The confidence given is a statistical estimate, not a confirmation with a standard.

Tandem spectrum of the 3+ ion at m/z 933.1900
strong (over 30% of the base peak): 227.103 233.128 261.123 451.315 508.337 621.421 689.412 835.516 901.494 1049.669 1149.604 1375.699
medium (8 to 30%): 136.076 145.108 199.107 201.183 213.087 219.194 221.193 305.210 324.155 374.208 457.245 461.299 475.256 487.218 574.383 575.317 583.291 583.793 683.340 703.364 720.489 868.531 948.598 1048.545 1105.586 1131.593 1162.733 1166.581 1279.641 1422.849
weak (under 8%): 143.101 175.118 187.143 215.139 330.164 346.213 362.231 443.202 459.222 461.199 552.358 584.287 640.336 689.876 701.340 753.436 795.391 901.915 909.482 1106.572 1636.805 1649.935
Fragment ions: y1 451.315, y2 508.337, y3 621.421, y4 720.489, y5 835.516, y6 948.598, y8 1162.733, y10 1422.849, b1 362.231, b2 461.299, b3 574.383, b4 689.412, b6 901.494, b7 1048.545, b8 1149.604, b10 1375.699, b8-H2O 1131.593, int. IT-CO 187.143, int. TP 199.107, int. DP 213.087, int. IT 215.139, int. PE 227.103, int. PY-CO 233.128, int. PY 261.123, int. PEP 324.155, int. TID 330.164, int. PYI 374.208, int. PDFT 461.199, int. PYIT 475.256, int. PEPY 487.218, int. PYITID 703.364, Imm-Y 136.076, whole tag 305.210
Interpretation: (itraq8)-GVIDPDFTPEPYITIDVLGK(itraq8)
Posterior probability: 99%
Mods: an iTRAQ 8-plex tag on the N-terminus and an iTRAQ 8-plex tag on K20
Intensity explained: 73%
Cleavages seen: 15 of 19
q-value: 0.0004
Observed mass: 2796.548 Da

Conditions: Taxonomy: Phaeodactylum tricornutum. Sample conditions: material: cells. The sample was digested using trypsin. Data were collected on LTQ Orbitrap Velos.